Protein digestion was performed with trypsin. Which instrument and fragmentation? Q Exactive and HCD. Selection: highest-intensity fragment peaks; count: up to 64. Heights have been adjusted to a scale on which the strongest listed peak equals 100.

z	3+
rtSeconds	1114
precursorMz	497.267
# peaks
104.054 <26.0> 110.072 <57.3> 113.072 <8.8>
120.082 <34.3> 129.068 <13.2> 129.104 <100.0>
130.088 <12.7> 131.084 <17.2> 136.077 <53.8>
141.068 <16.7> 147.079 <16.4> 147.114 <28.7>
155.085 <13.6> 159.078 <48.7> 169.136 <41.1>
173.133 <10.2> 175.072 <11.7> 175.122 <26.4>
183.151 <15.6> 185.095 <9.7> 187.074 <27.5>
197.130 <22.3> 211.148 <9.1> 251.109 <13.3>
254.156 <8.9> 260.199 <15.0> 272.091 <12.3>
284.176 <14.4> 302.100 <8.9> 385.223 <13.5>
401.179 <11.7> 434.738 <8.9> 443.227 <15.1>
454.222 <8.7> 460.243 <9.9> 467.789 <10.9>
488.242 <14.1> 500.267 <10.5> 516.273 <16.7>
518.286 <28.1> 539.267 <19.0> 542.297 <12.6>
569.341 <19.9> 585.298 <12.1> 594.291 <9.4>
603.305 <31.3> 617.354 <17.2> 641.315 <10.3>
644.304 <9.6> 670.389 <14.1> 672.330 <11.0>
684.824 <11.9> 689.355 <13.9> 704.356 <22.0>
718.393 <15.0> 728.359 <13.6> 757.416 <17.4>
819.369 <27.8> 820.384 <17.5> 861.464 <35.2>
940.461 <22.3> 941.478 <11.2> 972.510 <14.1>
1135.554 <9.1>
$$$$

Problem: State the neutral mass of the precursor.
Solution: 1488.779 Da = 3 × (m/z − 1.00728).

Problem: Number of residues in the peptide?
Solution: It has 14 residues.

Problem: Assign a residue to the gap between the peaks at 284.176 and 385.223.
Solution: That is a gap of 101.047, so it matches threonine (T) (residue mass 101.048).

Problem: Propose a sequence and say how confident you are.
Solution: TGPVYSQSTALTHK
Est. probability: 0.99

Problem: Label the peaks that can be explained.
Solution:
- y1-H2O, 129.104
- immonium H, 110.072
- immonium Y, 136.077
- b2, 159.078
- y1, 147.114
- y5, 569.341
- b8, 820.384
- y7, 757.416
- a2, 131.084
- b2-H2O, 141.068
- y2, 284.176
- y9, 972.510
- y6, 670.389
- y3, 385.223
- y1-NH3, 130.088
- b13 2+, 672.330
- y10, 1135.554
- y8-NH3 2+, 434.738

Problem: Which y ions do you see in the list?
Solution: y1, y2, y3, y5, y6, y7, y9 and y10.

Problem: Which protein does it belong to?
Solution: Cullin-associated NEDD8-dissociated protein 1 (CAND1, Q86VP6), residues 780 to 793.

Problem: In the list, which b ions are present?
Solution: b2, b8 and b13.